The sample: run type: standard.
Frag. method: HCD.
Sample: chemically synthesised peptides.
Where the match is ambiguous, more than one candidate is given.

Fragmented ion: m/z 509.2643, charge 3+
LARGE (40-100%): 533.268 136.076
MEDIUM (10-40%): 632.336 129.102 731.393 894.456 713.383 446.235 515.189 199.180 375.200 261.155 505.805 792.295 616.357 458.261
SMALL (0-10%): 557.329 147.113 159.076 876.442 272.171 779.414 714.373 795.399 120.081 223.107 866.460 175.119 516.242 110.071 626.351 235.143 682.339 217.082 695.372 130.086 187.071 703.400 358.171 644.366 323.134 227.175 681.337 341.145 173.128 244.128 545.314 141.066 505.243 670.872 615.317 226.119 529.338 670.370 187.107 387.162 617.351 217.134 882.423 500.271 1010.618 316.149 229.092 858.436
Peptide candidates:
1) KISEVSSYVSANNK [99%]
Mods: none
Formula: C65H108N18O24
Monoisotopic mass: 1524.7784 Da
Precursor mass error: -4.8 ppm
Backbone bonds with an ion: 10 of 13
Order taken from the database: K1-E4
Fragment ions: 533.268 y5; 136.076 imm(Y); 632.336 y6; 129.102 y1-H2O; 731.393 b7; 894.456 b8; 713.383 b7-H2O; 446.235 y4; 375.200 y3; 261.155 y2; 458.261 b4; 557.329 b5; 147.113 y1; 159.076 internal SA; 876.442 b8-H2O; 714.373 b7-NH3; 795.399 y7; 866.460 a8; 516.242 y5-NH3; 626.351 b6-H2O; 217.082 internal SE; 130.086 y1-NH3; 703.400 a7; 358.171 y3-NH3; 644.366 b6; 681.337 b13-H2O++; 244.128 y2-NH3; 141.066 internal SA-H2O; 529.338 a5; 187.107 internal VS; 387.162 internal SANN; 882.423 y8; 316.149 internal SEV; 229.092 internal NN